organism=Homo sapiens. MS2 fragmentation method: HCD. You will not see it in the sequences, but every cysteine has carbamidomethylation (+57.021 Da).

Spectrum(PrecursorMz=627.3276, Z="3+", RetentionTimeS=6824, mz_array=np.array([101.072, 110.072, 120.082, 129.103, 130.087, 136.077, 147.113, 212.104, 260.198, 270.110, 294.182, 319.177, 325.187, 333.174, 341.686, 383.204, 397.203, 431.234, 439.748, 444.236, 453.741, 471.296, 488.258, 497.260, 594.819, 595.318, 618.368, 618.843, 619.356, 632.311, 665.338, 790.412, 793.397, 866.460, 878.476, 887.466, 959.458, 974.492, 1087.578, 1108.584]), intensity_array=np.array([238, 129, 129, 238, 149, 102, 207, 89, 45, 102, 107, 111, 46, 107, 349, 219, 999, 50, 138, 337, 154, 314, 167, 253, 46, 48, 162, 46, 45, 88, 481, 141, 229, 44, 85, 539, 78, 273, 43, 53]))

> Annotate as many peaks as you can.
y1 = 147.11 | y2 = 260.20 | y4 = 471.30 | y5 = 618.37 | y7 = 790.41 | y8 = 887.47 | y8^2 = 444.24 | y9 = 974.49 | y10 = 1087.58 | b5 = 665.34 | b5^2 = 333.17 | b6 = 793.40 | b6^2 = 397.20 | b7^2 = 453.74 | b8^2 = 497.26 | y1-H2O = 129.10 | y1-NH3 = 130.09 | b8-H2O^2 = 488.26 | internal PN = 212.10 | internal PGD = 270.11 | internal PNL = 325.19 | immonium Q = 101.07 | immonium H = 110.07 | immonium F = 120.08

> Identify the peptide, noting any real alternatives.
1) IEREHQISPGDFPNLK (99%)

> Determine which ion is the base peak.
m/z: 397.203 | Ion: b6^2 | Description: the first 6 residues (IEREHQ), charge 2+

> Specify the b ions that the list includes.
b5, b6, b7 and b8.

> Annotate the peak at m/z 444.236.
The ion y8^2 accounts for m/z 444.236: the last 8 residues (PGDFPNLK), charge 2+.

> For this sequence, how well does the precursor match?
Compared with the calculated m/z (627.3269), the error amounts to +1.1 ppm.